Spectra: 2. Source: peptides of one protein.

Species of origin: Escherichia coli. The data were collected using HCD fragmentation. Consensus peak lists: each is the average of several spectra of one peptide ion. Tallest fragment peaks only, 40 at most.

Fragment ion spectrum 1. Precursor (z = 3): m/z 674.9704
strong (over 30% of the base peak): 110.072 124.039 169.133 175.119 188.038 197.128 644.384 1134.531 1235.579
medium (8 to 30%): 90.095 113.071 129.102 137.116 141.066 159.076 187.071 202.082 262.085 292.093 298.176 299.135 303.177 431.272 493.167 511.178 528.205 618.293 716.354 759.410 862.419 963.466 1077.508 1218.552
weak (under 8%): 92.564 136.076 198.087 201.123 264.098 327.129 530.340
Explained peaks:
175.119  y1 +R
303.177  y2 +Q
431.272  y3 +K
530.340  y4 +V
644.384  y5 +N
759.410  y6 +D
862.419  y7 +C
963.466  y8 +T
1077.508  y9 +N
1134.531  y10 +G
1235.579  y11 +T
618.293  y11(2+)
716.354  y13(2+) +PV
262.085  b3 +GM(ox)G
1218.552  y11-NH3
141.066  b2-CH4SO
198.087  b3-CH4SO
327.129  b4-CH4SO
528.205  b6-CH4SO
298.176  internal PVT
299.135  internal SNP
What it could be:
#1 GM(ox)GESNPVTGNTCDNVKQR	confident

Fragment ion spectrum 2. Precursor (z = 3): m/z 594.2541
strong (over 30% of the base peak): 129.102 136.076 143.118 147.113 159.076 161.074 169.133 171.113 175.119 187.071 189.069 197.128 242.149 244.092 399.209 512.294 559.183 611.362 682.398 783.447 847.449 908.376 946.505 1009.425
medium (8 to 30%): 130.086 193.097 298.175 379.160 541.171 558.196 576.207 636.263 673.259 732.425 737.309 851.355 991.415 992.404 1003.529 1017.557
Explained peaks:
147.113  y1 +K
636.263  y5
737.309  y6 +T
851.355  y7 +N
908.376  y8 +G
1009.425  y9 +T
189.069  b2 +GM
576.207  b6
673.259  b7 +P
129.102  y1-H2O
130.086  y1-NH3
991.415  y9-H2O
992.404  y9-NH3
558.196  b6-H2O
559.183  b6-NH3
161.074  a2
298.175  internal PVT
What it could be:
#1 GMGESNPVTGNTC(cam)DN(deam)VK	confident

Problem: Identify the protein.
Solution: Outer membrane protein A (ompA, P0A910).

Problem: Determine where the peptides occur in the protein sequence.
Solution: GMGESNPVTGNTCDNVK (299-315), GMGESNPVTGNTCDNVKQR (299-317).

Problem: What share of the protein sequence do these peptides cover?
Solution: A total of 19 of 346 residues (5%).